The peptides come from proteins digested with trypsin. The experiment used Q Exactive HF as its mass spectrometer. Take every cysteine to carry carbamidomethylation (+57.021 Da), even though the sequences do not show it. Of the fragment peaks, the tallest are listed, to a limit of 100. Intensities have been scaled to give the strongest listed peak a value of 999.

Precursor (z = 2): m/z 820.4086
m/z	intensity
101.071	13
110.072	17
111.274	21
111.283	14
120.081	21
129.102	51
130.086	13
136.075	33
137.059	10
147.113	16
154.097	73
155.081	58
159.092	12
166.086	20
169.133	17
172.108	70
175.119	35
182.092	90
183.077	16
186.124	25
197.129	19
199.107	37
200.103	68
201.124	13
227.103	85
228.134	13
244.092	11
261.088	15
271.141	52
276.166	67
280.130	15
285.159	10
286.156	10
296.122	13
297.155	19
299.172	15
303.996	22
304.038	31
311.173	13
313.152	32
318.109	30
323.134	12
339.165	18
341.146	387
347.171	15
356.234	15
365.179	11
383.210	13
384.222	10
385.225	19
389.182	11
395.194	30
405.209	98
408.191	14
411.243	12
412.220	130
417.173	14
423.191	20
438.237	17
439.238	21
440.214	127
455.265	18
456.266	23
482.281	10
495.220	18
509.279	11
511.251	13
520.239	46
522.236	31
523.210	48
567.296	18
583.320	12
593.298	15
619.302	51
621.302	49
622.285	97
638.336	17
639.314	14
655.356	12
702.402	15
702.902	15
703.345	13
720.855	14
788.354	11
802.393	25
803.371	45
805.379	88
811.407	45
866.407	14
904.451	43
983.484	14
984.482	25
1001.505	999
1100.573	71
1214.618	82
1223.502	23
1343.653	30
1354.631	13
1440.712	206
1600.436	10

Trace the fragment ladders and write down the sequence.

The 2+ precursor ion, m/z 820.4086, has neutral mass 1638.803 Da.

y series, read from the C-terminus, starting from water plus a proton (19.018):
y1 175.119: +156.101 = R
y2 276.166: +101.047 = T
y3 405.209: +129.043 = E
y4 520.239: +115.030 = D
y5 619.302: +99.063 = V
y6 805.379: +186.077 = W
y7 904.451: +99.072 = V
y8 1001.505: +97.054 = P
y9 1100.573: +99.068 = V
y10 1214.618: +114.045 = N
y11 1343.653: +129.035 = E
y12 1440.712: +97.059 = P
Intact peptide (MH+) less the final y ion: 199.10 = a mass that would fit A + Q

For the b series, read from the N-terminus and start from a proton (1.007):
b2 200.103: +199.096 = a mass that would fit A + Q
b3 297.155: +97.052 = P
b 639.314: +342.159 = a gap of unknown composition

Combined: [199.096 Da]PENVPVWVDETR. These steps give only the mass of each gap.

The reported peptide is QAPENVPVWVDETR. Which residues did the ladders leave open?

QA weighs 199.096, for the gap of 199.096.
Total: 1638.800 Da calculated, 1638.803 Da from the precursor.

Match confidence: 99%
Identified fragments:
* 101.071 = a1
* 159.092 = imm W
* 169.133 = internal VP-CO
* 172.108 = a2
* 175.119 = y1
* 182.092 = b2-H2O
* 183.077 = b2-NH3
* 197.129 = internal VP
* 199.107 = internal PE-CO
* 200.103 = b2
* 227.103 = internal PE
* 244.092 = internal EN
* 276.166 = y2
* 280.130 = b3-NH3
* 286.156 = internal VW
* 297.155 = b3
* 311.173 = internal NVP
* 323.134 = internal PEN-H2O
* 341.146 = internal PEN
* 383.210 = internal PVW
* 385.225 = internal VWV
* 405.209 = y3
* 408.191 = b4-H2O
* 440.214 = internal PENV
* 520.239 = y4
* 523.210 = b5-NH3
* 619.302 = y5
* 621.302 = b6-H2O
* 622.285 = b6-NH3
* 639.314 = b6
* 720.855 = y12++
* 788.354 = y6-NH3
* 805.379 = y6
* 811.407 = precursor-H2O++
* 904.451 = y7
* 984.482 = y8-NH3
* 1001.505 = y8
* 1100.573 = y9
* 1214.618 = y10
* 1343.653 = y11
* 1440.712 = y12